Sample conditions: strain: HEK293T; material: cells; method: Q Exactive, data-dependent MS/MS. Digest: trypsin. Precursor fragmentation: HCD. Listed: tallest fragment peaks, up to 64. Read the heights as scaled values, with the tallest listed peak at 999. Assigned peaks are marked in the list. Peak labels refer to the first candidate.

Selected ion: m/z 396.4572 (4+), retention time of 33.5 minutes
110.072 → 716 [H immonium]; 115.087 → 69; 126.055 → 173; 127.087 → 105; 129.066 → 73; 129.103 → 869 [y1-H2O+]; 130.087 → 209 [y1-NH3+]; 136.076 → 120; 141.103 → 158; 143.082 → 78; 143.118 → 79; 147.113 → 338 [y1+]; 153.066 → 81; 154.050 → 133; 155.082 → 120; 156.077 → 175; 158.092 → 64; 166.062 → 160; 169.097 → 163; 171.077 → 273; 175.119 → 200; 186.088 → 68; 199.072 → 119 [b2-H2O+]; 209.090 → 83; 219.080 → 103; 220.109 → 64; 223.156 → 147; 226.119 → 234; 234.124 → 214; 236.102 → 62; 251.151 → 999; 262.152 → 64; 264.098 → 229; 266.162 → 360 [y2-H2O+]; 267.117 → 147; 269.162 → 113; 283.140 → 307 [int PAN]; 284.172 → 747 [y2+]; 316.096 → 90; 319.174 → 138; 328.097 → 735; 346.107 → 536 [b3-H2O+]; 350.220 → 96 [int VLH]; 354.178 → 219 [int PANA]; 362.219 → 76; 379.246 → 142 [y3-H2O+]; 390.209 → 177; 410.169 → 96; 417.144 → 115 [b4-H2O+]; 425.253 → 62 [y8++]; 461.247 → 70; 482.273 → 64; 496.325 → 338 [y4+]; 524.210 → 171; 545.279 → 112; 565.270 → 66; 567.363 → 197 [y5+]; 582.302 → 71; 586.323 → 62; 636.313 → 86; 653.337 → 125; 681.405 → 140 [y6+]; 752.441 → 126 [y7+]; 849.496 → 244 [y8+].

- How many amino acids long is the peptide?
  A total of 15 residues.

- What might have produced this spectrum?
  ESM[+15.9949]AGNKPANAVLHK, probability 99%

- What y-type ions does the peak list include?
  y1, y2, y4, y5, y6, y7 and y8.